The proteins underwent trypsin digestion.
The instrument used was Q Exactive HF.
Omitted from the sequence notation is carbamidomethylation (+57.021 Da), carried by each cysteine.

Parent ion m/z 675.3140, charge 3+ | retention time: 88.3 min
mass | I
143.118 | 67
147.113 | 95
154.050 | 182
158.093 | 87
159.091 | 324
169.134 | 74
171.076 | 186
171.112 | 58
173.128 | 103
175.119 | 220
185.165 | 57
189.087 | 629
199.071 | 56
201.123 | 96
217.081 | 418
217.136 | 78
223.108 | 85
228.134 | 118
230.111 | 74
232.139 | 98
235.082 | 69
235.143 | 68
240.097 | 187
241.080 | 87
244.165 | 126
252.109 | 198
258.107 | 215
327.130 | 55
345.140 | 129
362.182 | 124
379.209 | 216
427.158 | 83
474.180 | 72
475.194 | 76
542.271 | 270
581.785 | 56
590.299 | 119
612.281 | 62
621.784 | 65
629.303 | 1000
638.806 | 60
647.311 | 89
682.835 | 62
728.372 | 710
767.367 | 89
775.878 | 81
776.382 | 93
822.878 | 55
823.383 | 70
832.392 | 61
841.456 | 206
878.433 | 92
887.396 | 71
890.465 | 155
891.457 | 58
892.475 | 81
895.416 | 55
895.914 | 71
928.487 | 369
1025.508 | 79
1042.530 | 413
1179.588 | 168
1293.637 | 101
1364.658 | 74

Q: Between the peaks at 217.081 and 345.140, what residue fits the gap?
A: Gap of 128.059 observed, consistent with residue mass 128.059 for glutamine (Q).

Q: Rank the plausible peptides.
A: SEQEWANHNSLVSYFGR
Est. probability: 99%
Next best: none found

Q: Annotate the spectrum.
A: 629.303 [y5] | 728.372 [y6] | 189.087 [a2] | 217.081 [b2] | 1042.530 [y9] | 928.487 [y8] | 159.091 [immonium W] | 542.271 [y4] | 175.119 [y1] | 379.209 [y3] | 258.107 [internal EQ] | 841.456 [y7] | 252.109 [internal NH] | 240.097 [internal EQ-H2O] | 1179.588 [y10] | 345.140 [b3] | 362.182 [y3-NH3] | 590.299 [y10++] | 173.128 [internal SL-CO] | 1293.637 [y11] | 232.139 [y2] | 201.123 [internal SL] | 776.382 [y13++ isotope] | 767.367 [y13-NH3++] | 158.093 [y1-NH3] | 775.878 [y13++] | 1025.508 [y9-NH3] | 1364.658 [y12] | 230.111 [internal EQ-CO] | 474.180 [b4] | 895.914 [y15-NH3++] | 682.835 [y12++] | 612.281 [y5-NH3] | 638.806 [y11-NH3++] | 199.071 [b2-H2O] | 581.785 [y10-NH3++] | 327.130 [b3-H2O] | 895.416 [y15-H2O++]

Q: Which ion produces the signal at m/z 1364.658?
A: That's y12 at m/z 1364.658, in other words the last 12 residues (ANHNSLVSYFGR), charge 1+.

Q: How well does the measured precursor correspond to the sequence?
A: With a calculated m/z of 675.3134, the error comes to +0.9 ppm.

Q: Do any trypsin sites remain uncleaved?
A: No missed sites.